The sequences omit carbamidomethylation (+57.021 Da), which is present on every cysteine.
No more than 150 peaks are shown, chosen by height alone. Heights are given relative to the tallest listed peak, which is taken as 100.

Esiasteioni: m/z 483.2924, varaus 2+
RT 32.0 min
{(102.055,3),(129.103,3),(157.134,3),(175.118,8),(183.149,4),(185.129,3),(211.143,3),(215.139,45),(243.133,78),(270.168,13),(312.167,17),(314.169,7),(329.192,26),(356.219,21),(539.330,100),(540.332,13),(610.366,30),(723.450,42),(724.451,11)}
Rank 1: LELAPIPGR, secure
PTMs: none; Calculated monoisotopic mass: 964.5706 Da; Error: -0.3 ppm; Intensity explained: 99%; Backbone bonds with an ion: 5 of 8
Explained peaks:
| m/z | ion |
|---|---|
| 175.118 | y1 |
| 329.192 | y3 |
| 539.330 | y5 |
| 270.168 | y5(2+) |
| 610.366 | y6 |
| 723.450 | y7 |
| 243.133 | b2 |
| 356.219 | b3 |
| 312.167 | y3-NH3 |
| 215.139 | a2 |
| 157.134 | internal LA-CO |
| 183.149 | internal PI-CO |
| 185.129 | internal LA |
| 211.143 | internal PI |
| 314.169 | internal ELA |
| 102.055 | imm(E) |
| 540.332 | y5 isotope |
| 724.451 | y7 isotope |

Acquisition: Sample source (organism): Toxoplasma gondii RH. Recorded for this sample: strain: RH Δku80 TATi; material: tachyzoites; treatment: biotin; dose: 150 µM; time: 24 h; medium: ED1 medium in human foreskin fibroblasts; extract: streptavidin pulldown. The protease used was trypsin. Analysis was carried out on Q Exactive.